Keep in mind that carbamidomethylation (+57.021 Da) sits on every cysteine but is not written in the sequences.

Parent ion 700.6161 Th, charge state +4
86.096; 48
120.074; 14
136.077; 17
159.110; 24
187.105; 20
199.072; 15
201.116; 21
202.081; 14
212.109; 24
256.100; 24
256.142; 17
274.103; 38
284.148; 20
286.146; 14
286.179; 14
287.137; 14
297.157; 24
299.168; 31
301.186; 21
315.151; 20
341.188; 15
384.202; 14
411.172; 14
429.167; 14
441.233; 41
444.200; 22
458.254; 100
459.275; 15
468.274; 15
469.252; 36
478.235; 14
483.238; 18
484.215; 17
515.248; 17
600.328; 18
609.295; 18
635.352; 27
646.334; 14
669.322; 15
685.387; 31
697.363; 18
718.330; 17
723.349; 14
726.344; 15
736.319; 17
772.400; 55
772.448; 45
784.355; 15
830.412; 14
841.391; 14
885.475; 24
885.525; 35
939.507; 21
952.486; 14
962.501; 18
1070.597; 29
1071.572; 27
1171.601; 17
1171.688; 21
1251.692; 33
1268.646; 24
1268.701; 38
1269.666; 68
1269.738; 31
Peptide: SVVNSITGSSNVGDTLPTGQLSNIPWR [0.90]
Mods: none
Monoisotopic mass: 2798.4199 Da
Error: +5.5 ppm
Bond coverage: 9 of 26
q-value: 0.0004
Organism: Homo sapiens
Order not fixed by the main ion series: S1-V2, N4-I6, T7-L16, T18-Q20, N23-I24, P25-R27
Interpreted peaks:
458.254: y3
772.400: y6
86.096: immonium L/I
299.168: internal-GQL
685.387: y5
159.110: a2
885.475: y7
1268.646: y11
187.105: b2
600.328: b6
1171.601: y10
286.179: b3

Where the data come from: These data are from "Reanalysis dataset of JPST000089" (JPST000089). organism=Homo sapiens. Conditions of this sample: strain: TIG-120; material: dermal fibroblast cells. The protease here was trypsin. The instrument used was TripleTOF 5600.